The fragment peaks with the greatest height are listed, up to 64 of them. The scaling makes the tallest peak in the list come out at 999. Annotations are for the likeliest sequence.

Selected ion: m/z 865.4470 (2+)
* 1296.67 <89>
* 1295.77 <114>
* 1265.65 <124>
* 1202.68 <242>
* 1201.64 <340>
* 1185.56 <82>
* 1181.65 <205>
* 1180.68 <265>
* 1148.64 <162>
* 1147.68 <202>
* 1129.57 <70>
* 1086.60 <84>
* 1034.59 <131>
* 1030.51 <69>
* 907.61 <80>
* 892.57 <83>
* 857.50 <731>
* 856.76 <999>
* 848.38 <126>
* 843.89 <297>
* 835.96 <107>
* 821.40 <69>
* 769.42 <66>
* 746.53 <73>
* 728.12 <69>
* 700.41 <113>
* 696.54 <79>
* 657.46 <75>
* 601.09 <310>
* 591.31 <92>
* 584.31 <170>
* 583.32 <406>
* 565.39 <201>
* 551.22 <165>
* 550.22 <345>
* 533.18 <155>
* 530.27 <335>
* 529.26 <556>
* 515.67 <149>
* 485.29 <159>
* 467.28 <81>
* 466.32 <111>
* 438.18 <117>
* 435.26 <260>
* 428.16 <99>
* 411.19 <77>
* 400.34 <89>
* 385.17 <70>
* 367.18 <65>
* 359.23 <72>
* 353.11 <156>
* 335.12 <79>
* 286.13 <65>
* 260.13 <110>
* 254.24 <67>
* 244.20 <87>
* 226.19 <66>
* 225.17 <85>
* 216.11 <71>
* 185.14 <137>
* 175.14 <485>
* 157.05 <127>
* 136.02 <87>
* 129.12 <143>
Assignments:
mz,ion
856.76,prec-H2O++
175.14,y1
583.32,y5-H2O
550.22,b4
601.09,b10++
1180.68,y10
435.26,b3
1181.65,y10 isotope
565.39,b9++
551.22,b4 isotope
533.18,b4-NH3
129.12,a1
157.05,y1-H2O
1295.77,y11
700.41,y6
591.31,y10++
136.02,Imm-Y
657.46,b11++
1129.57,b9
1030.51,b8
286.13,y2-H2O
Shortlist:
#1 RYDDLHTEVALLER 99%
Modifications: none; Calculated monoisotopic mass: 1728.8795 Da; Mass error: -0.0 ppm; Backbone bonds with an ion: 7 of 13; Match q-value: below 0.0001; From protein: Uncharacterized protein MSMEG_2731/MSMEI_2664 (MSMEG_2731, A0QVX6); Species: Mycolicibacterium smegmatis; Residues whose order the peaks leave open: R1-D3, L5-E8, L12-E13

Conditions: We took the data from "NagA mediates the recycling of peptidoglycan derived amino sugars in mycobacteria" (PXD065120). The sample is from Mycolicibacterium smegmatis. Conditions of this sample: material: whole cells; medium: Middlebrook 7H9; time: mid-exponential phase (OD600 0.8); genotype: nagA deletion mutant. The proteins had been digested by trypsin. The data come from Orbitrap Fusion. Fragments were measured at unit resolution, so match them within 0.5 m/z.